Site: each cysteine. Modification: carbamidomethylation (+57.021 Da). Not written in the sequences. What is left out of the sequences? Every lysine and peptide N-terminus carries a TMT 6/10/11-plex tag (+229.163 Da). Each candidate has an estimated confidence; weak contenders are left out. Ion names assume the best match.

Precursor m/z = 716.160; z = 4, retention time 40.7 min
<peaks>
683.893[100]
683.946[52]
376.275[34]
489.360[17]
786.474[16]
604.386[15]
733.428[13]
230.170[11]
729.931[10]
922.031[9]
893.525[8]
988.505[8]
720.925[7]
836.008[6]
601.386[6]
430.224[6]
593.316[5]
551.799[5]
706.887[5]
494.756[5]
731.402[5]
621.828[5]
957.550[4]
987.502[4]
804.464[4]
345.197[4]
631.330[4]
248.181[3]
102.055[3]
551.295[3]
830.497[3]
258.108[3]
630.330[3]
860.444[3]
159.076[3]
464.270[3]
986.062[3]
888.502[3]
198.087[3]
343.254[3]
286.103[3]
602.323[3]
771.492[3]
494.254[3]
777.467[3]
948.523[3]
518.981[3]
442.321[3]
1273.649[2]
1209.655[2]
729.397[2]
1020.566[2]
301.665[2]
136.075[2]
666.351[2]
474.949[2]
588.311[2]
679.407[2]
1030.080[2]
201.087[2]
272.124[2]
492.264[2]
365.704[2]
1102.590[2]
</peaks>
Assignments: [(376.28, "y1"), (489.36, "y2"), (786.47, "b10++"), (604.39, "y3"), (733.43, "y4"), (230.17, "intact tag"), (729.93, "b9++"), (922.03, "b13++"), (893.53, "b12++"), (720.93, "b9-H2O++"), (836.01, "b11++"), (731.40, "y17+++"), (957.55, "b14++"), (804.46, "y5"), (102.06, "immonium E"), (986.06, "b15++"), (343.25, "b1"), (777.47, "b10-H2O++"), (948.52, "y7"), (442.32, "b2"), (1273.65, "y11-NH3"), (1020.57, "b16-H2O++"), (679.41, "b8++"), (272.12, "int. VDG")]
Proposed peptide: IVIDKENSTIVDGAGSAEDIK, 99%
PTMs: only the fixed ones
Formula: C116[13C]12H216N27[15N]3O42
Matched intensity: 40%
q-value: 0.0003
Taxon: Oceanidesulfovibrio marinus
Measured neutral mass: 2860.611 Da

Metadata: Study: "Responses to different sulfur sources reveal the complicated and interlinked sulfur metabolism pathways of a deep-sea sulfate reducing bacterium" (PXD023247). Material from Oceanidesulfovibrio marinus was analysed. Conditions of this sample: run type: fraction series; strain: CS1; material: cells. Protease used: trypsin. The fragmentation method was HCD, and the measurements were made on Q Exactive Plus.